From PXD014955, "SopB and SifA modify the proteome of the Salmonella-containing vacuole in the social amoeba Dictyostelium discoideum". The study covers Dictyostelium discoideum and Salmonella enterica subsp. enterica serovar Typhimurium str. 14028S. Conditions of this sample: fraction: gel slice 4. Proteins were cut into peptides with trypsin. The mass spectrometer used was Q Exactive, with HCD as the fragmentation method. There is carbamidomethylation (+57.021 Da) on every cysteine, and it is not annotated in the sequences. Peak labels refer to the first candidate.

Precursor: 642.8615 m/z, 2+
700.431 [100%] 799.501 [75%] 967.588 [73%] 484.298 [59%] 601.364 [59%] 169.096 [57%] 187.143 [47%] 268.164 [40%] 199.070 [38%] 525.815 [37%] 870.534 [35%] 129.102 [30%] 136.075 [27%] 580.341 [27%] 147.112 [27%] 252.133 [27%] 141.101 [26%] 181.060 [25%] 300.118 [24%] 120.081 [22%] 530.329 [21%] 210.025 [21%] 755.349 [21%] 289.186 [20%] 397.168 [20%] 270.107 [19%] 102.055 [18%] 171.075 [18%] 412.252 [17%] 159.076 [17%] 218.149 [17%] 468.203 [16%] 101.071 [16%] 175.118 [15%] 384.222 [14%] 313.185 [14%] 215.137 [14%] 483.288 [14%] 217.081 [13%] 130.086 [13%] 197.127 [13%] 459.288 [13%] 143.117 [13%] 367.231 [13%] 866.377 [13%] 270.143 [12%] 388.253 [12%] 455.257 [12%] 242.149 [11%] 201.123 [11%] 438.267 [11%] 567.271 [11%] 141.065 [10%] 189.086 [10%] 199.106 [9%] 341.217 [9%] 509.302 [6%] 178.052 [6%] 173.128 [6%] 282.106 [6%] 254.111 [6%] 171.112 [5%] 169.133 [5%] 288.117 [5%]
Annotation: 102.055 a1, 129.102 y1-H2O, 130.086 y1-NH3, 141.101 internal-PA-CO, 143.117 internal-AV-CO, 147.112 y1, 169.096 internal-PA, 171.112 internal-AV, 189.086 a2, 199.070 b2-H2O, 199.106 internal-TP, 201.123 y2-NH3, 217.081 b2, 218.149 y2, 242.149 internal-VAA, 252.133 internal-TPA-H2O, 268.164 internal-PAV, 270.143 internal-TPA, 289.186 y3, 300.118 b3-H2O, 313.185 internal-VAAA, 341.217 internal-AVVA, 367.231 internal-PAVV, 388.253 y4, 397.168 b4-H2O, 438.267 internal-PAVVA, 459.288 y5, 468.203 b5-H2O, 484.298 y11++, 509.302 internal-PAVVAA, 525.815 y12-H2O++, 530.329 y6, 567.271 b6-H2O, 601.364 y7, 700.431 y8, 799.501 y9, 870.534 y10, 967.588 y11
What it could be: {"ESTPAVVAAAVAAK": "confident, 99%"}
Modified residues: none | Elemental formula: C56H97N15O19 | Error: -0.1 ppm | Share of listed intensity explained: 71% | Species: Dictyostelium discoideum